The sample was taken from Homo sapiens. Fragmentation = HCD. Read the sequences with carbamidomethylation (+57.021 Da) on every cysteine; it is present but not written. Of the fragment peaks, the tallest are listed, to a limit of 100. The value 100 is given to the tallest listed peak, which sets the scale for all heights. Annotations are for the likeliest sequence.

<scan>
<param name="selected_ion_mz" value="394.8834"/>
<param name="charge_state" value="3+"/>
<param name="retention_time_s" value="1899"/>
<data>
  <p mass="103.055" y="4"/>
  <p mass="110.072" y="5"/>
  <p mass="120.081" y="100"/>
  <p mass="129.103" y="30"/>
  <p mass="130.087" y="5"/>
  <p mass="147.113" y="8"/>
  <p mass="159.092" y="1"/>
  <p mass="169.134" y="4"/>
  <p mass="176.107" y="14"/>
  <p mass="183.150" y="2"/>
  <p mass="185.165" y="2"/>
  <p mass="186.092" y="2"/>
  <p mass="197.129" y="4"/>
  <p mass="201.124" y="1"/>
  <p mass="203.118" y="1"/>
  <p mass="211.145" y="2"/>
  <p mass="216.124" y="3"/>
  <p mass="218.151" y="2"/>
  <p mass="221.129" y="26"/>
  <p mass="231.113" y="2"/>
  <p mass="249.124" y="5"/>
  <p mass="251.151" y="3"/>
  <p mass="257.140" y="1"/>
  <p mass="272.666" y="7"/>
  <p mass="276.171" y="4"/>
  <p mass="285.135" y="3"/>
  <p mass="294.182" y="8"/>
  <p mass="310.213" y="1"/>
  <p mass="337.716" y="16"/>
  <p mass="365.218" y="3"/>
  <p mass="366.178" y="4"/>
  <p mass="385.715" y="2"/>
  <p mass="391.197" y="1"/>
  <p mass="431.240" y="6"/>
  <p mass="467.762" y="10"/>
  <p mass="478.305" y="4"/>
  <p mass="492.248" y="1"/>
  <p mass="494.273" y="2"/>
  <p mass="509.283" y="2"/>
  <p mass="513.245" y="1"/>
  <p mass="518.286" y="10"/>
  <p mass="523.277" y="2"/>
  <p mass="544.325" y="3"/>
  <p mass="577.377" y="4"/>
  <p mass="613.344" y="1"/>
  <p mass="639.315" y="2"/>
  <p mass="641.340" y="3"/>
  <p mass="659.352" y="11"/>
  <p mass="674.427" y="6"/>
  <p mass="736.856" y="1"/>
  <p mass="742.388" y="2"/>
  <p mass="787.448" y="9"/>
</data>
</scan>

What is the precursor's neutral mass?
Subtract 1.00728 from the m/z and multiply the result by 3: 1181.628 Da.

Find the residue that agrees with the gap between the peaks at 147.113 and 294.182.
Peak-to-peak difference 147.069; matches phenylalanine (F), residue mass 147.068.

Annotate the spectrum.
y1	147.113
y2	294.182
y3	431.240
y3++	216.124
y4	544.325
y4++	272.666
y5	659.352
y6	787.448
y7++	467.762
y8++	518.286
b2	249.124
b5	639.315
y1-H2O	129.103
y1-NH3	130.087
y2-H2O	276.171
y5-H2O	641.340
y6-NH3++	385.715
y8-H2O++	509.283
b2-H2O	231.113
a2	221.129
int LH	251.151
int HF-CO	257.140
int HF	285.135
int DLH	366.178
int FKD	391.197
int TFKD	492.248
int KDLH	494.273
int DLHF	513.245
H immonium	110.072
F immonium	120.081

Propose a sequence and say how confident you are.
FTFKDLHFK, high

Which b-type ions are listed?
b2 and b5.